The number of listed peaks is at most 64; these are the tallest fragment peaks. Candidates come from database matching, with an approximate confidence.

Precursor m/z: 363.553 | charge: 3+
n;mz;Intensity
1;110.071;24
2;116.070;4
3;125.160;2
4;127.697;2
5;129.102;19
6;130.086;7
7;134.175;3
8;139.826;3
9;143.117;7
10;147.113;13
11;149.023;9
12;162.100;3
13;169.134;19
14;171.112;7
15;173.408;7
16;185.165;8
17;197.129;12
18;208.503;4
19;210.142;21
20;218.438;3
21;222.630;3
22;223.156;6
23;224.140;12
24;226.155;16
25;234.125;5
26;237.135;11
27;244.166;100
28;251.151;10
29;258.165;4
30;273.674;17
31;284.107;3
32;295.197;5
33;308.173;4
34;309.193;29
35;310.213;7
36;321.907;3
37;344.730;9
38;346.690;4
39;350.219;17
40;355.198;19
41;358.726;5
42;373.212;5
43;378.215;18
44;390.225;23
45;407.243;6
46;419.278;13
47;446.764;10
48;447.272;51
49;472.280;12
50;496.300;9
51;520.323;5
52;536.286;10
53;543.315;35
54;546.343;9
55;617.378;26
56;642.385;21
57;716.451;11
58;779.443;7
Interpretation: PVIHVAVEPK (99%)
PTMs: none; Elemental formula: C51H85N13O13; Intensity explained: 81%; From protein: Elongation factor G (fusA2, A0A0D8FXL9); Protein's organism: Ferrimicrobium acidiphilum; Peptide ends: one end was not made by the enzyme
Peaks accounted for: {"y1": 147.113, "y2": 244.166, "y3": 373.212, "y4": 472.280, "y5": 543.315, "y6": 642.385, "y7": 779.443, "y7(2+)": 390.225, "y8(2+)": 446.764, "y9(2+)": 496.300, "b2": 197.129, "b3": 310.213, "b4": 447.272, "b4(2+)": 224.140, "b5": 546.343, "b5(2+)": 273.674, "b6": 617.378, "b6(2+)": 309.193, "b7": 716.451, "b7(2+)": 358.726, "y1-H2O": 129.102, "y1-NH3": 130.086, "y2-H2O": 226.155, "y3-H2O": 355.198, "a2": 169.134, "a4": 419.278, "internal VA-CO": 143.117, "internal VA": 171.112, "internal IH-CO": 223.156, "internal HV": 237.135, "internal IH": 251.151, "internal HVA": 308.173, "internal VIH": 350.219, "internal HVAV": 407.243, "immonium H": 110.071}

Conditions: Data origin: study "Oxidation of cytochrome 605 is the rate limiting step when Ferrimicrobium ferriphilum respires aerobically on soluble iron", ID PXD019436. Material from Ferrimicrobium acidiphilum DSM 19497 was analysed. Conditions of this sample: strain: DSM 19497; material: cells. Proteins were cut into peptides with trypsin. Spectra from Orbitrap Fusion, fragmentation method HCD.